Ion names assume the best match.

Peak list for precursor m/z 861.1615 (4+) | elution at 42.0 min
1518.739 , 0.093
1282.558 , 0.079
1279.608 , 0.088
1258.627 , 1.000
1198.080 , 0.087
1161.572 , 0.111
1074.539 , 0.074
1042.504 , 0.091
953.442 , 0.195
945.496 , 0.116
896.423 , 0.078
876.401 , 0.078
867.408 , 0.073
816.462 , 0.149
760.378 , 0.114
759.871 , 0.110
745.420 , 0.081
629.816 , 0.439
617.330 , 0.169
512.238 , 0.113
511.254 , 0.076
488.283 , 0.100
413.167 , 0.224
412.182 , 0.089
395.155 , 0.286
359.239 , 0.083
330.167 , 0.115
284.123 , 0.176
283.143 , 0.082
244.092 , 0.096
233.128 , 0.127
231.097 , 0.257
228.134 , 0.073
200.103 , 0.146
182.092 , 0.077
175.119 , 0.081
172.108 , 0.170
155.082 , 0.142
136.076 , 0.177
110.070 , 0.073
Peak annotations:
| m/z | ion |
|---|---|
| 175.12 | y1+ |
| 359.24 | y3+ |
| 488.28 | y4+ |
| 617.33 | y5+ |
| 745.42 | y6+ |
| 816.46 | y7+ |
| 945.50 | y8+ |
| 1074.54 | y9+ |
| 1161.57 | y10+ |
| 1258.63 | y11+ |
| 629.82 | y11++ |
| 1518.74 | y13+ |
| 759.87 | y13++ |
| 1042.50 | y18++ |
| 200.10 | b2+ |
| 182.09 | b2-H2O+ |
| 283.14 | b3-H2O+ |
| 284.12 | b3-NH3+ |
| 412.18 | b4-H2O+ |
| 413.17 | b4-NH3+ |
| 511.25 | b5-H2O+ |
| 512.24 | b5-NH3+ |
| 896.42 | b15-H2O++ |
| 953.44 | b16-H2O++ |
| 172.11 | a2+ |
| 228.13 | internal LN |
| 231.10 | internal TE |
| 244.09 | internal NE |
| 330.17 | internal TEV |
| 110.07 | Imm-H |
| 136.08 | Imm-Y |
| 760.38 | y13++ M+1 |
Top hit: QATEVLNEYFYSHLNNPYPSEEAKEELAR, probability 90%
Order taken from the database: Q1-A2, T3-Y11, S12-N16, P17-Y18, L27-A28

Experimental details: Conditions of this sample: run type: standard. Acquired with HCD fragmentation. These are synthetic peptides, not a digest.